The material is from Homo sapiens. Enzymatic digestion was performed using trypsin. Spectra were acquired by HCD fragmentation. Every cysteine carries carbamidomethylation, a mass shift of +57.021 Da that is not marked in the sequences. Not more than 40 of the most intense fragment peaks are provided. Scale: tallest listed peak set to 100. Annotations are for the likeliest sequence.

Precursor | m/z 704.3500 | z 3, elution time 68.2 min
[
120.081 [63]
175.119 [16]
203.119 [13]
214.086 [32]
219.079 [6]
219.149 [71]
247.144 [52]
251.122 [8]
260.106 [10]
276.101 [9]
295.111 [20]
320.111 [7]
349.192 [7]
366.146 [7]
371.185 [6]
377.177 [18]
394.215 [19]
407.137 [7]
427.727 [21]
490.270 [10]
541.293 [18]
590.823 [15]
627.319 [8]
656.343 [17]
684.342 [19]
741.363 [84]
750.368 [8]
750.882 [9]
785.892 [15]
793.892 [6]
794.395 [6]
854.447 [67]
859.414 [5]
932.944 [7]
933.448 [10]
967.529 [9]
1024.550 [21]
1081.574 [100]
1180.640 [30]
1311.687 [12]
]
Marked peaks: {"120.081": "immonium F", "175.119": "y1", "219.079": "internal M(+15.99)A", "219.149": "a2", "247.144": "b2", "260.106": "internal AGM", "276.101": "internal M(+15.99)AG", "295.111": "internal FM(+15.99)", "320.111": "internal GMM", "366.146": "internal FM(+15.99)A", "371.185": "y7++", "377.177": "y3", "394.215": "b3", "427.727": "y8++", "541.293": "y11++", "590.823": "y12++", "627.319": "y5", "656.343": "y13++", "684.342": "y6", "741.363": "y7", "750.368": "y15++", "785.892": "y16++", "854.447": "y8", "859.414": "y17++", "932.944": "y18++", "933.448": "y18++ M+1", "967.529": "y9", "1024.550": "y10", "1081.574": "y11", "1180.640": "y12", "1311.687": "y13"}
Rank 1: FVFM(+15.99)AGMMVGGILGGHLSDR - high or FVFMAGM(+15.99)MVGGILGGHLSDR - very low
PTMs: oxidation on M4
Calculated mass: 2110.0162 Da
Precursor mass error: +5.7 ppm
Cleavages seen: 15 of 19
Source protein: Organic anion transporter 7 (SLC22A9, Q8IVM8)
Protein's organism: Homo sapiens
Observed mass: 2110.028 Da